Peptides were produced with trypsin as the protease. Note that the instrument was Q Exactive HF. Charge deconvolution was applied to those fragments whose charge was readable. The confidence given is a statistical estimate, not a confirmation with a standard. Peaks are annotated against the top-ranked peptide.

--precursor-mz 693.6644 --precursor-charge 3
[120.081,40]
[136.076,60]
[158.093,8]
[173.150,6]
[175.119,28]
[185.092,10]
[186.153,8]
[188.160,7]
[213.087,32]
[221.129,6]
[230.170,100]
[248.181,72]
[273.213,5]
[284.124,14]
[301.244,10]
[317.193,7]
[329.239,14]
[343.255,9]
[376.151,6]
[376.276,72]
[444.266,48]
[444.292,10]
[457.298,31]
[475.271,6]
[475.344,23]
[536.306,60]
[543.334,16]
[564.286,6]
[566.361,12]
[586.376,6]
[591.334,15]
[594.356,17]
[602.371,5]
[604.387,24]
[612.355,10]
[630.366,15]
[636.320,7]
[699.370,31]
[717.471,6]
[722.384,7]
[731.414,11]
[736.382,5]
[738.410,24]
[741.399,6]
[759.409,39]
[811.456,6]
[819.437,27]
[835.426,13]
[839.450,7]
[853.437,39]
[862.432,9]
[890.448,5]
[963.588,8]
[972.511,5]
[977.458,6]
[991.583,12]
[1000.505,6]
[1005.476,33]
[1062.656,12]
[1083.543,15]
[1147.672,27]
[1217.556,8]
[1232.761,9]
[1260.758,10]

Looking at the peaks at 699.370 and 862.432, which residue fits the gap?
Measured gap 163.062 versus residue mass 163.063: a match to tyrosine (Y).

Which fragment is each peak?
376.276,y(1)
536.306,y(2)
699.370,y(3)
862.432,y(4)
977.458,y(5)
329.239,b(1)
444.266,b(2)
543.334,b(3)
630.366,b(4)
759.409,b(5)
890.448,b(6)
1005.476,b(7)
1217.556,b(9)
612.355,b(4)-H2O
741.399,b(5)-H2O
301.244,a(1)
602.371,a(4)
731.414,a(5)
376.151,internal-PDY
136.076,immonium Y
230.170,intact tag

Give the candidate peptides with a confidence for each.
(+229.16)-VDVSEMDPDYYC(+57.02)K(+229.16)
Conf.: 99%

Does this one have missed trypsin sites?
Zero missed sites.

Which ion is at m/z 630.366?
That's b(4) at m/z 630.366, in other words the first 4 residues (VDVS), charge 1+.

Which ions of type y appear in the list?
y1, y2, y3, y4 and y5.